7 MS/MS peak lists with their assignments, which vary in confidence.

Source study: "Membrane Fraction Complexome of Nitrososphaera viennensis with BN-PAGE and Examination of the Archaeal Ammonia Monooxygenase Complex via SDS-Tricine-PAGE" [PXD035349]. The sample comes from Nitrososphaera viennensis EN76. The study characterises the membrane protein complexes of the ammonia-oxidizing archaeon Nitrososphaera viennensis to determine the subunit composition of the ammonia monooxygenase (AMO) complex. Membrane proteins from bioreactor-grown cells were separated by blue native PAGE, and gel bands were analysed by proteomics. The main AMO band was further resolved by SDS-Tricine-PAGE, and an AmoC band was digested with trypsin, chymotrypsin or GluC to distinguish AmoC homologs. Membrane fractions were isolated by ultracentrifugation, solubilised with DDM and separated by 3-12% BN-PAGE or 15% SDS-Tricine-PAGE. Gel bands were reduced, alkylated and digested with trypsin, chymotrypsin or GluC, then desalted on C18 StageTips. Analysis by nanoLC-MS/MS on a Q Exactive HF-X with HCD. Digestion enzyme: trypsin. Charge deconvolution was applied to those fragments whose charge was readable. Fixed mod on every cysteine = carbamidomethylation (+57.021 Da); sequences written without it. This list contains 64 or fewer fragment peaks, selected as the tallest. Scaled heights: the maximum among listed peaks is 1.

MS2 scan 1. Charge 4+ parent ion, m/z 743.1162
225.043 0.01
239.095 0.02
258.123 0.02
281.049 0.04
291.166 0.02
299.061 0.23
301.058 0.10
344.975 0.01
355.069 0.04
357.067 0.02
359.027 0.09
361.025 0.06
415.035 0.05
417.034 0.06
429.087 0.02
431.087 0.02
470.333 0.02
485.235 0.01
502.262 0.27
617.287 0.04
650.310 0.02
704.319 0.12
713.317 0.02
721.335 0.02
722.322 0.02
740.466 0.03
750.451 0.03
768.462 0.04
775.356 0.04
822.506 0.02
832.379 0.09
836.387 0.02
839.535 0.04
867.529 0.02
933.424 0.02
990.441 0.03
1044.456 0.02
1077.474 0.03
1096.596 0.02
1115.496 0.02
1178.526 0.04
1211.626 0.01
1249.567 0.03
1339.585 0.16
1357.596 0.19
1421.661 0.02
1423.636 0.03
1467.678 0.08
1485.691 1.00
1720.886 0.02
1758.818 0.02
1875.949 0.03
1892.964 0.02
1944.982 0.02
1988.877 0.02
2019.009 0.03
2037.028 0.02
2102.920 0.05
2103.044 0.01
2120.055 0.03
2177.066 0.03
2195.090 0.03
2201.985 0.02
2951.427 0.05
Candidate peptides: {"[+26.0157]-KGDKLTVVNDDSAIHTATSGTGASDPNSGK": 0.85}
Precursor mass error: -0.6 ppm; Cleavages seen: 16 of 29; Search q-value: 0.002
Fragment ions:
225.043 0.01 [?]
239.095 0.02 [?]
258.123 0.02 [?]
281.049 0.04 [?]
291.166 0.02 [y3]
299.061 0.23 [?]
301.058 0.10 [?]
344.975 0.01 [?]
355.069 0.04 [?]
357.067 0.02 [?]
359.027 0.09 [?]
361.025 0.06 [?]
415.035 0.05 [?]
417.034 0.06 [?]
429.087 0.02 [?]
431.087 0.02 [?]
470.333 0.02 [?]
485.235 0.01 [y5-NH3]
502.262 0.27 [y5]
617.287 0.04 [y6]
650.310 0.02 [?]
704.319 0.12 [y7]
713.317 0.02 [?]
721.335 0.02 [?]
722.322 0.02 [?]
740.466 0.03 [a7]
750.451 0.03 [b7-H2O]
768.462 0.04 [b7]
775.356 0.04 [y8]
822.506 0.02 [?]
832.379 0.09 [y9]
836.387 0.02 [?]
839.535 0.04 [a8]
867.529 0.02 [b8]
933.424 0.02 [y10]
990.441 0.03 [y11]
1044.456 0.02 [?]
1077.474 0.03 [y12]
1096.596 0.02 [b10]
1115.496 0.02 [?]
1178.526 0.04 [y13]
1211.626 0.01 [b11]
1249.567 0.03 [y14]
1339.585 0.16 [?]
1357.596 0.19 [?]
1421.661 0.02 [?]
1423.636 0.03 [?]
1467.678 0.08 [?]
1485.691 1.00 [?]
1720.886 0.02 [b16]
1758.818 0.02 [y19]
1875.949 0.03 [b18-NH3]
1892.964 0.02 [b18]
1944.982 0.02 [?]
1988.877 0.02 [y21]
2019.009 0.03 [b20-H2O]
2037.028 0.02 [b20]
2102.920 0.05 [y22]
2103.044 0.01 [?]
2120.055 0.03 [b21-H2O]
2177.066 0.03 [b22-H2O]
2195.090 0.03 [b22]
2201.985 0.02 [y23]
2951.427 0.05 [?]

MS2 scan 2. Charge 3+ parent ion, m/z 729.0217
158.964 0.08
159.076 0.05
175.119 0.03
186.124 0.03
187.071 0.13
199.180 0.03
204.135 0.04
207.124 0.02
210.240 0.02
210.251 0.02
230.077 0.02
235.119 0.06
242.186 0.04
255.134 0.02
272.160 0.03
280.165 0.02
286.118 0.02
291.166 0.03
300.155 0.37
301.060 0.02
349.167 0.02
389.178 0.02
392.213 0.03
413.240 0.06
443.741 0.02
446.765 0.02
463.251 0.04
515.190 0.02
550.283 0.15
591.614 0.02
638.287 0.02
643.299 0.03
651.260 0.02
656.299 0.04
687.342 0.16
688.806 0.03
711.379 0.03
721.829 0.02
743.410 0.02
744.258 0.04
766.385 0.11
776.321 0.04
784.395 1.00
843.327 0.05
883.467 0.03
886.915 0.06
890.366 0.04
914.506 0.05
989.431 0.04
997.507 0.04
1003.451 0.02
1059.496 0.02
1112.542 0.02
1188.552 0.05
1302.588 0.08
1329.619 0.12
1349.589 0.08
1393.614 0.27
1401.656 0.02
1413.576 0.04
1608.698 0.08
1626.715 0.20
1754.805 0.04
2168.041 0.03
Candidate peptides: {"DALIKW[+15.9949]TNDDNVPHSATSGK": 0.75}
Fragment ions:
158.964 0.08 [?]
159.076 0.05 [a2]
175.119 0.03 [?]
186.124 0.03 [y2-H2O]
187.071 0.13 [b2]
199.180 0.03 [?]
204.135 0.04 [y2]
207.124 0.02 [int(PH-CO)]
210.240 0.02 [?]
210.251 0.02 [?]
230.077 0.02 [int(ND)]
235.119 0.06 [int(PH)]
242.186 0.04 [int(IK)]
255.134 0.02 [?]
272.160 0.03 [a3]
280.165 0.02 [?]
286.118 0.02 [?]
291.166 0.03 [y3]
300.155 0.37 [b3]
301.060 0.02 [?]
349.167 0.02 [?]
389.178 0.02 [?]
392.213 0.03 [y4]
413.240 0.06 [b4]
443.741 0.02 [?]
446.765 0.02 [?]
463.251 0.04 [y5]
515.190 0.02 [?]
550.283 0.15 [y6]
591.614 0.02 [?]
638.287 0.02 [?]
643.299 0.03 [?]
651.260 0.02 [?]
656.299 0.04 [?]
687.342 0.16 [y7]
688.806 0.03 [?]
711.379 0.03 [?]
721.829 0.02 [y14^2]
743.410 0.02 [b6]
744.258 0.04 [?]
766.385 0.11 [y8-H2O]
776.321 0.04 [?]
784.395 1.00 [y8]
843.327 0.05 [?]
883.467 0.03 [y9]
886.915 0.06 [y16^2]
890.366 0.04 [?]
914.506 0.05 [?]
989.431 0.04 [?]
997.507 0.04 [y10]
1003.451 0.02 [?]
1059.496 0.02 [?]
1112.542 0.02 [y11]
1188.552 0.05 [b10]
1302.588 0.08 [b11]
1329.619 0.12 [?]
1349.589 0.08 [?]
1393.614 0.27 [?]
1401.656 0.02 [b12]
1413.576 0.04 [?]
1608.698 0.08 [?]
1626.715 0.20 [y15-H2O]
1754.805 0.04 [y16-H2O]
2168.041 0.03 [?]

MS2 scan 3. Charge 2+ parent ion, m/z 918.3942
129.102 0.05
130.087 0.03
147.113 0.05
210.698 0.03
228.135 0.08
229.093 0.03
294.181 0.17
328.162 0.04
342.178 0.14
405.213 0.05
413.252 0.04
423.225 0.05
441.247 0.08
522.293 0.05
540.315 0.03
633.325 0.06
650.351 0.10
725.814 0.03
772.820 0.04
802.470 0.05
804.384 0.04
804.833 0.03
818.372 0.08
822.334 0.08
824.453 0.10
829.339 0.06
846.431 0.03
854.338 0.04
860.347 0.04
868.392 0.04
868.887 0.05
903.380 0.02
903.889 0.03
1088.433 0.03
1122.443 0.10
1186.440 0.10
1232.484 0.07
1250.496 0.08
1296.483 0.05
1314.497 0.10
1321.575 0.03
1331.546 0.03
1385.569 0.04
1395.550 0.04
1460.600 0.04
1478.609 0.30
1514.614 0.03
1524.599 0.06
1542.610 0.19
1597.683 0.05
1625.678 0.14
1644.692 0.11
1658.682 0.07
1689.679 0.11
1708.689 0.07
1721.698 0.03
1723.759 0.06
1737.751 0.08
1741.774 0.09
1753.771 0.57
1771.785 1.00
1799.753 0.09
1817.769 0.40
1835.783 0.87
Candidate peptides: {"INNVVSM[+15.9949]SDGDQVEFK + a calcium ion in place of two protons (+37.947 Da) (site open)": 0.90}
Fragment ions:
129.102 0.05 [y1-H2O]
130.087 0.03 [y1-NH3]
147.113 0.05 [y1]
210.698 0.03 [?]
228.135 0.08 [b2]
229.093 0.03 [?]
294.181 0.17 [y2]
328.162 0.04 [int(NNV)]
342.178 0.14 [b3]
405.213 0.05 [y3-H2O]
413.252 0.04 [a4]
423.225 0.05 [y3]
441.247 0.08 [b4]
522.293 0.05 [y4]
540.315 0.03 [b5]
633.325 0.06 [y5-NH3]
650.351 0.10 [y5]
725.814 0.03 [?]
772.820 0.04 [?]
802.470 0.05 [?]
804.384 0.04 [?]
804.833 0.03 [y14^2]
818.372 0.08 [?]
822.334 0.08 [?]
824.453 0.10 [?]
829.339 0.06 [?]
846.431 0.03 [?]
854.338 0.04 [?]
860.347 0.04 [y7]
868.392 0.04 [?]
868.887 0.05 [?]
903.380 0.02 [?]
903.889 0.03 [?]
1088.433 0.03 [?]
1122.443 0.10 [b11-CH4SO]
1186.440 0.10 [b11]
1232.484 0.07 [y11-CH4SO]
1250.496 0.08 [b12-CH4SO]
1296.483 0.05 [y11]
1314.497 0.10 [b12]
1321.575 0.03 [?]
1331.546 0.03 [y12-CH4SO]
1385.569 0.04 [?]
1395.550 0.04 [y12]
1460.600 0.04 [?]
1478.609 0.30 [b14-CH4SO]
1514.614 0.03 [a14]
1524.599 0.06 [b14-H2O]
1542.610 0.19 [b14]
1597.683 0.05 [?]
1625.678 0.14 [b15-CH4SO]
1644.692 0.11 [?]
1658.682 0.07 [?]
1689.679 0.11 [b15]
1708.689 0.07 [?]
1721.698 0.03 [?]
1723.759 0.06 [?]
1737.751 0.08 [?]
1741.774 0.09 [?]
1753.771 0.57 [?]
1771.785 1.00 [?]
1799.753 0.09 [?]
1817.769 0.40 [?]
1835.783 0.87 [prec]

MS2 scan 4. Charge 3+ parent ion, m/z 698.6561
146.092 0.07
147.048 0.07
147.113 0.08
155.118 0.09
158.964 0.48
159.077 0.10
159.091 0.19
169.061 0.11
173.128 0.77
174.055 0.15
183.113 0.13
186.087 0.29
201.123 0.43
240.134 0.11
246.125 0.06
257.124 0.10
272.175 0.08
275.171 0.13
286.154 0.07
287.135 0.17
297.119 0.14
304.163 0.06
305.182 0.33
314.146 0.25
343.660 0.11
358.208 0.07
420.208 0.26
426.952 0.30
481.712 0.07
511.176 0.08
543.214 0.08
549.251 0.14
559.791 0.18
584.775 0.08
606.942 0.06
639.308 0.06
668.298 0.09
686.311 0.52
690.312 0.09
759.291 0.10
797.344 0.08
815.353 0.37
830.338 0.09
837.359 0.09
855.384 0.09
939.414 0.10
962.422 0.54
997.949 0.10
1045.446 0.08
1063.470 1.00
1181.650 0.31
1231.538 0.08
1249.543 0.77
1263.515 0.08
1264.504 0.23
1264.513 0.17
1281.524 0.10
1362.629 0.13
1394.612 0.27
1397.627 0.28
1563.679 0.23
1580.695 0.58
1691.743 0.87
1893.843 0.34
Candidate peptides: {"VTGQQW[+31.9898]LWTFEHEDGTK": 0.85}
Precursor mass error: -1.2 ppm; Cleavages seen: 13 of 16; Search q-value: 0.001
Fragment ions:
146.092 0.07 [?]
147.048 0.07 [?]
147.113 0.08 [y1]
155.118 0.09 [?]
158.964 0.48 [?]
159.077 0.10 [int(TG)]
159.091 0.19 [imm W]
169.061 0.11 [?]
173.128 0.77 [a2]
174.055 0.15 [?]
183.113 0.13 [b2-H2O]
186.087 0.29 [int(GQ)]
201.123 0.43 [b2]
240.134 0.11 [b3-H2O]
246.125 0.06 [?]
257.124 0.10 [int(QQ)]
272.175 0.08 [?]
275.171 0.13 [?]
286.154 0.07 [?]
287.135 0.17 [int(TGQ)]
297.119 0.14 [?]
304.163 0.06 [?]
305.182 0.33 [y3]
314.146 0.25 [int(GQQ)]
343.660 0.11 [y6^2]
358.208 0.07 [?]
420.208 0.26 [y4]
426.952 0.30 [?]
481.712 0.07 [y8^2]
511.176 0.08 [int(EHED)]
543.214 0.08 [?]
549.251 0.14 [y5]
559.791 0.18 [?]
584.775 0.08 [?]
606.942 0.06 [?]
639.308 0.06 [?]
668.298 0.09 [y6-H2O]
686.311 0.52 [y6]
690.312 0.09 [?]
759.291 0.10 [?]
797.344 0.08 [y7-H2O]
815.353 0.37 [y7]
830.338 0.09 [?]
837.359 0.09 [?]
855.384 0.09 [?]
939.414 0.10 [?]
962.422 0.54 [y8]
997.949 0.10 [y16^2]
1045.446 0.08 [?]
1063.470 1.00 [y9]
1181.650 0.31 [?]
1231.538 0.08 [y10-H2O]
1249.543 0.77 [y10]
1263.515 0.08 [?]
1264.504 0.23 [?]
1264.513 0.17 [?]
1281.524 0.10 [?]
1362.629 0.13 [y11]
1394.612 0.27 [?]
1397.627 0.28 [?]
1563.679 0.23 [y12-NH3]
1580.695 0.58 [y12]
1691.743 0.87 [y13-NH3]
1893.843 0.34 [y15]

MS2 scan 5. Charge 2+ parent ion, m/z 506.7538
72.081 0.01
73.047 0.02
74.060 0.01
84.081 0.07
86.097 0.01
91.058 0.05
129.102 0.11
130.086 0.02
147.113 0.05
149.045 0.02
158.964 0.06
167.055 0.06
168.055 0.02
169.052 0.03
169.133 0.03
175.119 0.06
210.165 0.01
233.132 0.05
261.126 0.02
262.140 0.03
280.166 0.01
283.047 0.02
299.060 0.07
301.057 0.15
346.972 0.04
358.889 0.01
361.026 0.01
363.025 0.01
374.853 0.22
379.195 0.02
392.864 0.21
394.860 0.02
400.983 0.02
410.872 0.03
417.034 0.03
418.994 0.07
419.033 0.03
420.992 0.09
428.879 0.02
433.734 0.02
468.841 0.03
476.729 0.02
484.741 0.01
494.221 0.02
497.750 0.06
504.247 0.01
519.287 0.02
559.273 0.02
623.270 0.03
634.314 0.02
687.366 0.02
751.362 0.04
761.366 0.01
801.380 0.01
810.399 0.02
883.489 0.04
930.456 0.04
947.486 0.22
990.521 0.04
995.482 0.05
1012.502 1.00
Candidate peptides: unidentified

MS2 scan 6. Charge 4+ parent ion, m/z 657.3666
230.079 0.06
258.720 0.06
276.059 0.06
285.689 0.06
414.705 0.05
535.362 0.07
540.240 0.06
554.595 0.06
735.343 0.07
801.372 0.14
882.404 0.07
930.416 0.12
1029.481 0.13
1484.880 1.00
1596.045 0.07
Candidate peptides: {"TKEN[+0.9840]GGNVEVIPAANADILALFLKK": 0.45, "TKENGGN[+0.9840]VEVIPAANADILALFLKK": 0.10}
Too few site-determining ions to place the modification firmly.
Fragment ions for the leading candidate:
230.079 0.06 [?]
258.720 0.06 [?]
276.059 0.06 [?]
285.689 0.06 [?]
414.705 0.05 [?]
535.362 0.07 [y4]
540.240 0.06 [int(PAANAD)]
554.595 0.06 [?]
735.343 0.07 [?]
801.372 0.14 [b8]
882.404 0.07 [?]
930.416 0.12 [b9]
1029.481 0.13 [b10]
1484.880 1.00 [y14]
1596.045 0.07 [?]

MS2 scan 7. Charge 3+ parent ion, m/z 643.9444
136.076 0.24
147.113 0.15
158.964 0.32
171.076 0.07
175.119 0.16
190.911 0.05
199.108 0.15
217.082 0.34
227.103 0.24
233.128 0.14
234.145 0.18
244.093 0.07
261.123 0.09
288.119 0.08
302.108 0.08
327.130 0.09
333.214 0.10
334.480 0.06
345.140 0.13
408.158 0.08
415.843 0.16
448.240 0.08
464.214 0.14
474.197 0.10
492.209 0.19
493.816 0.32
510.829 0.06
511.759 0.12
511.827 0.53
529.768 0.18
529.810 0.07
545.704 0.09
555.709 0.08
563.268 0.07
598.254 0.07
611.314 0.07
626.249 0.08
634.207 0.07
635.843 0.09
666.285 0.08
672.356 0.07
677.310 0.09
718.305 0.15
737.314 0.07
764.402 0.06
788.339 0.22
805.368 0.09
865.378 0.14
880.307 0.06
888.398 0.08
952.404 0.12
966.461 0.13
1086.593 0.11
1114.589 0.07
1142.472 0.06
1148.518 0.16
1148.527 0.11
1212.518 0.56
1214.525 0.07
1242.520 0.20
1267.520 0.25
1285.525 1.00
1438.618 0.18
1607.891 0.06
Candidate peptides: {"TDAGFPEPYM[+15.9949]QNN[+0.9840]DVSK": 0.95}
Precursor mass error: +0.8 ppm; Cleavages seen: 13 of 16; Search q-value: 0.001
Fragment ions:
136.076 0.24 [imm Y]
147.113 0.15 [y1]
158.964 0.32 [?]
171.076 0.07 [?]
175.119 0.16 [?]
190.911 0.05 [?]
199.108 0.15 [?]
217.082 0.34 [b2]
227.103 0.24 [?]
233.128 0.14 [?]
234.145 0.18 [y2]
244.093 0.07 [int(DAG)]
261.123 0.09 [?]
288.119 0.08 [b3]
302.108 0.08 [?]
327.130 0.09 [b4-H2O]
333.214 0.10 [y3]
334.480 0.06 [?]
345.140 0.13 [b4]
408.158 0.08 [int(PYM[+15.9949])]
415.843 0.16 [?]
448.240 0.08 [y4]
464.214 0.14 [a5]
474.197 0.10 [b5-H2O]
492.209 0.19 [b5]
493.816 0.32 [?]
510.829 0.06 [?]
511.759 0.12 [?]
511.827 0.53 [?]
529.768 0.18 [?]
529.810 0.07 [?]
545.704 0.09 [?]
555.709 0.08 [?]
563.268 0.07 [y5]
598.254 0.07 [y10-NH3^2]
611.314 0.07 [?]
626.249 0.08 [?]
634.207 0.07 [?]
635.843 0.09 [?]
666.285 0.08 [?]
672.356 0.07 [?]
677.310 0.09 [y6]
718.305 0.15 [b7]
737.314 0.07 [?]
764.402 0.06 [?]
788.339 0.22 [y7-NH3]
805.368 0.09 [y7]
865.378 0.14 [?]
880.307 0.06 [?]
888.398 0.08 [?]
952.404 0.12 [y8]
966.461 0.13 [?]
1086.593 0.11 [?]
1114.589 0.07 [?]
1142.472 0.06 [?]
1148.518 0.16 [y10-CH4SO]
1148.527 0.11 [?]
1212.518 0.56 [y10]
1214.525 0.07 [?]
1242.520 0.20 [?]
1267.520 0.25 [?]
1285.525 1.00 [?]
1438.618 0.18 [y12]
1607.891 0.06 [?]